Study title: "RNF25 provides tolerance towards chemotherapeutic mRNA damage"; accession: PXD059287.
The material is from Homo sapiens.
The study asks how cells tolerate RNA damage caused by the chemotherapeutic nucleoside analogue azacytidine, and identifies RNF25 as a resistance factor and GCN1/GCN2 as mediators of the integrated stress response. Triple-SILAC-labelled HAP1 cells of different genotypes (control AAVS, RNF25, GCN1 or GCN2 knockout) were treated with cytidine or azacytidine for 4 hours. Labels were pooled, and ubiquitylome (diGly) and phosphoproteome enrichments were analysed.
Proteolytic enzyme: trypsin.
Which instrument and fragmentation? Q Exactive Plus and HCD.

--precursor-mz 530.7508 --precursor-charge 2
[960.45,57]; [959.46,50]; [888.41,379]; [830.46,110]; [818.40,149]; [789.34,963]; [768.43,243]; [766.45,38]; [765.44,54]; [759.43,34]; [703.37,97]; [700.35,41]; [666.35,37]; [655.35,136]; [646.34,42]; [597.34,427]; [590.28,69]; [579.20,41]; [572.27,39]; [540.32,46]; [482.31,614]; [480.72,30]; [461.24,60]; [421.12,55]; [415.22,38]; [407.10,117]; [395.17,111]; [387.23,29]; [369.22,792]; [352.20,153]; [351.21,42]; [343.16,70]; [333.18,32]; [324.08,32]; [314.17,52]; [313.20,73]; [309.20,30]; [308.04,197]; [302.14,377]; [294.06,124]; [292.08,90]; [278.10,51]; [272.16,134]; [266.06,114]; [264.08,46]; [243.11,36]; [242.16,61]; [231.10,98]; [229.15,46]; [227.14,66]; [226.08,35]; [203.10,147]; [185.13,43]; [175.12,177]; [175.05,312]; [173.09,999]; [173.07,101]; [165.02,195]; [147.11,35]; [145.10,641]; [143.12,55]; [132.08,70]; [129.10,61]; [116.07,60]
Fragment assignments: 185.13 = y1; 226.08 = b2-NH3; 243.11 = b2; 314.17 = y2; 461.24 = y3; 572.27 = y4-H2O; 590.28 = y4; 703.37 = y5; 818.40 = y6
Possible peptides:
1. NQDLEFER[Label:13C(6)15N(4)]	fairly high
Mods: a heavy SILAC label on R8
Formula: C38[13C]6H67N9[15N]4O17
Theoretical neutral mass: 1059.4861 Da
Matched intensity: 6%
Bonds covered: 6 of 7
Species: Homo sapiens
Residues whose order the peaks leave open: N1-Q2